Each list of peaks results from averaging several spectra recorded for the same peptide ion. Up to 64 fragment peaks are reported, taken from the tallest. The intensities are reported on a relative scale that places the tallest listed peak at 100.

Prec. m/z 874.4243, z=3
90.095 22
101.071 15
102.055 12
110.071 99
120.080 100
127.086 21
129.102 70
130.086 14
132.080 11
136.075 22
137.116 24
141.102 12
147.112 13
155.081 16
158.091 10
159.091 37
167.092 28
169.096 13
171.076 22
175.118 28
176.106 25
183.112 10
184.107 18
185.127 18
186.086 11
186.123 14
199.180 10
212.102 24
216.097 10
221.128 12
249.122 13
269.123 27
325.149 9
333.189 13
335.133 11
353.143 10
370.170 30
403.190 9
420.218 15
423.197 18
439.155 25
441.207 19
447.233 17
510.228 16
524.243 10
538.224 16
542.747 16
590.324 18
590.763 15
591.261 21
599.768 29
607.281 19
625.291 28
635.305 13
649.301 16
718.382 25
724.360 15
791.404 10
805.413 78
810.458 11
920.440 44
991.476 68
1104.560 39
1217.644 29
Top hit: [GG]-NGGAATTVSM[Oxidation]GNGGVLLADSGAAVSGTR
Chance of being right: 90%
Alternative assignments: nothing close
PTMs: a diglycine remnant of ubiquitin on the N-terminus and oxidation on M10
Chemical formula: C104H177N35O42S
Theoretical neutral mass: 2620.2511 Da
Order taken from the database: N1-V15, G21-A22, A23-V24, G26-T27
Peaks accounted for:
ion	m/z
y1-NH3	158.091
y1	175.118
internal-GGA	186.086
internal-SGA	216.097
y3	333.189
y4-NH3	403.190
y4	420.218
y6	590.324
y8	718.382
y9	805.413
y10	920.440
y11	991.476
y12	1104.560
y13	1217.644

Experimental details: Material from Escherichia coli was analysed. Precursor fragmentation: HCD.